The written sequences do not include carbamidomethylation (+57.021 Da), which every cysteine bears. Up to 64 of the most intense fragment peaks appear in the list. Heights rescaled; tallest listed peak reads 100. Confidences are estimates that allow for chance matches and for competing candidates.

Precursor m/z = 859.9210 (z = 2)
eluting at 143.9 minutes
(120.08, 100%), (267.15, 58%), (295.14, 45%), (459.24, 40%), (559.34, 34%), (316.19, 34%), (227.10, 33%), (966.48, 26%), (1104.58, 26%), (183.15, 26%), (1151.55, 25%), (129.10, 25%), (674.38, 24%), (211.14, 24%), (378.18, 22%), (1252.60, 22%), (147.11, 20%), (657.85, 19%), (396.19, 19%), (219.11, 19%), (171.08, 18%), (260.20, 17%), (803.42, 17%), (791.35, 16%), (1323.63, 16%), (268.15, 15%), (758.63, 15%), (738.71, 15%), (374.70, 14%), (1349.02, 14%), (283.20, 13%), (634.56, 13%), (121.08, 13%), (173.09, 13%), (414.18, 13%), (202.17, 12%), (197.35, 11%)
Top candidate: FFTATGQYEN(+0.98)GELLK - confident, 99%
Modified residues: deamidation on N10
Formula: C79H115N17O26
Theoretical neutral mass: 1717.8199 Da
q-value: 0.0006
Source protein: Uncharacterized protein (LOC112295004, A0A2K1IZJ7)
Organism: Physcomitrium patens
Residues whose order the peaks leave open: G6-Q7, G11-L13
Identified fragments:
ion	m/z
y1	147.11
y2	260.20
y5	559.34
y6	674.38
y7	803.42
y8	966.48
y10	1151.55
y11	1252.60
y12	1323.63
b2	295.14
b3	396.19
y1-H2O	129.10
b3-H2O	378.18
a2	267.15
int TA	173.09
Imm-F	120.08

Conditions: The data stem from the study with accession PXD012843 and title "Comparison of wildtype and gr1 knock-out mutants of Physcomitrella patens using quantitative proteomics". In terms of species, the sample is from Physcomitrium patens. Sample details: material: protonema; treatment: high light; time: 1 h; mixed genotypes: wild type background (plastid roGFP2 sensor line) and gr1 knockout. Enzyme: trypsin. These are HCD spectra acquired on Q Exactive.